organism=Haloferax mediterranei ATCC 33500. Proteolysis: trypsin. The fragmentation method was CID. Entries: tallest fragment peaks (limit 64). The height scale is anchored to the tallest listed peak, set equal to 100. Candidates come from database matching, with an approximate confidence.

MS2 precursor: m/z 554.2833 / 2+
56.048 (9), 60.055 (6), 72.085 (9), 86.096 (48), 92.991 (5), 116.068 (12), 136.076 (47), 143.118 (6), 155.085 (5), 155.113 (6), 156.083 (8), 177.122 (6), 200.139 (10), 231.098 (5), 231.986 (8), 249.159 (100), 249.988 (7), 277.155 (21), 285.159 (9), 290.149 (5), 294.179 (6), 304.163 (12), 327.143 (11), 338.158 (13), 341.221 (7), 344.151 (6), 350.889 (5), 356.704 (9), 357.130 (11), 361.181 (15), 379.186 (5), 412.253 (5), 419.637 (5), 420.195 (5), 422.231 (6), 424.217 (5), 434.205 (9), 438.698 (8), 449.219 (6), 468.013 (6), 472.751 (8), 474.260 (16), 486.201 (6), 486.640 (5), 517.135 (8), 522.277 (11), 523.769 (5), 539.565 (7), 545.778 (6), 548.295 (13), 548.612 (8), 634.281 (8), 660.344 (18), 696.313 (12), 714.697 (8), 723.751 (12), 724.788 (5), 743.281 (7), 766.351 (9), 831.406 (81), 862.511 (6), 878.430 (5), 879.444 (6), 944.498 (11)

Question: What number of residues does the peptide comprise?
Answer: The peptide has 9 residues.

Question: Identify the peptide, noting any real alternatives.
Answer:
1. YIGNWLADR: 99%

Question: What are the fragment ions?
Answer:
* 86.10 = imm(L/I)
* 136.08 = imm(Y)
* 249.16 = a2
* 277.16 = b2
* 290.15 = y2
* 344.15 = y3-NH3
* 361.18 = y3
* 379.19 = y6-NH3^2
* 472.75 = y8^2
* 474.26 = y4
* 545.78 = p-NH3^2
* 660.34 = y5
* 831.41 = y7
* 944.50 = y8

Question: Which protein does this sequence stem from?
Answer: Aldo/keto reductase (HFX_1006, I3R3B4), residues 71 to 79.

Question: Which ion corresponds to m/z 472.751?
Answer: What appears at m/z 472.751 is y8^2, namely the last 8 residues (IGNWLADR), charge 2+.

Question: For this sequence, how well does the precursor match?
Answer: The error is +1.0 ppm, given a calculated m/z of 554.2827.

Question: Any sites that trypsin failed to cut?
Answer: No missed cleavages.